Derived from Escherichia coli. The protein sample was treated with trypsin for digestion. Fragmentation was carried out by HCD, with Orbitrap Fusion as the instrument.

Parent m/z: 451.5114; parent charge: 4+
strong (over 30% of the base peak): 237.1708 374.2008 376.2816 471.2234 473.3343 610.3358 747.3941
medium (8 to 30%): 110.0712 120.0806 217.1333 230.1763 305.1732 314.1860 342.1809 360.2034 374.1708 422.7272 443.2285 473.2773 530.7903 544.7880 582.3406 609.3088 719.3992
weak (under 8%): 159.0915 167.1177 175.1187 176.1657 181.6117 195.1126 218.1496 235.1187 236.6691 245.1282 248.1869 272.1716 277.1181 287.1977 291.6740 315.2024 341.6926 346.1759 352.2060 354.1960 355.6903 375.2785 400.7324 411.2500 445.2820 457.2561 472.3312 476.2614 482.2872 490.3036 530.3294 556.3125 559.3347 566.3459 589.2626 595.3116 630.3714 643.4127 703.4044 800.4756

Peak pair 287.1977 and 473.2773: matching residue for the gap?
The gap amounts to 186.0796; the matching residue is tryptophan (W) at residue mass 186.0793.

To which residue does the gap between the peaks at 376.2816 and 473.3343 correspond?
The separation is 97.0527, consistent with proline (P) at residue mass 97.0528.

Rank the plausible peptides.
[+229.1629]-GWHHPPFEIPK[+229.1629] - confident

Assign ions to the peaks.
ion	m/z
y1	376.2816
y2	473.3343
y2^2	237.1708
b1	287.1977
b2	473.2773
b3	610.3358
b4	747.3941
b4^2	374.2008
b5^2	422.7272
b7^2	544.7880
b8^2	609.3088
a2	445.2820
a3	582.3406
a4	719.3992
int. PP-CO	167.1177
int. PP	195.1126
int. PF-CO	217.1333
int. HP	235.1187
int. PF	245.1282
int. FE	277.1181
imm H	110.0712
imm F	120.0806
imm W	159.0915

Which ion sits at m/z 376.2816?
That peak, m/z 376.2816, is y1: the last residue (K), charge 1+.

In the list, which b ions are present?
b1, b2, b3, b4, b5, b7 and b8.

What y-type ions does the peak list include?
y1 and y2.

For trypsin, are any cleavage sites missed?
There are none.